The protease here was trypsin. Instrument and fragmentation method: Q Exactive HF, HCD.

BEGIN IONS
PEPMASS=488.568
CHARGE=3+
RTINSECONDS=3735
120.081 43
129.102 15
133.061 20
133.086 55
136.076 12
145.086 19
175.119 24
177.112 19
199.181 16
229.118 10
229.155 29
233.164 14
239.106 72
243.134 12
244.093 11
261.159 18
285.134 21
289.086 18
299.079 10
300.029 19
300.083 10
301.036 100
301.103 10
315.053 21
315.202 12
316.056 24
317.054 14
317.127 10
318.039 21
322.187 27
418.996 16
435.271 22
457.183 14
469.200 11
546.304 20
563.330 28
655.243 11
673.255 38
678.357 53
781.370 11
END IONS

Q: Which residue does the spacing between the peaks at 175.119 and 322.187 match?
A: Observed 147.068, residue mass 147.068, matched to phenylalanine (F).

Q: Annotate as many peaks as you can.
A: 175.119: y1, 322.187: y2, 435.271: y3, 563.330: y4, 678.357: y5, 285.134: b2, 457.183: b4, 673.255: b6, 546.304: y4-NH3, 655.243: b6-H2O, 120.081: immonium F

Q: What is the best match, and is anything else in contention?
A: FHGDSEIDQLFR
Confidence: 0.99

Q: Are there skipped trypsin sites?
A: Count: 0.

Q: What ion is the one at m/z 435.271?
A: m/z 435.271 is due to y3, that is, the last 3 residues (LFR), charge 1+.

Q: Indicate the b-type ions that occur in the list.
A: b2, b4 and b6.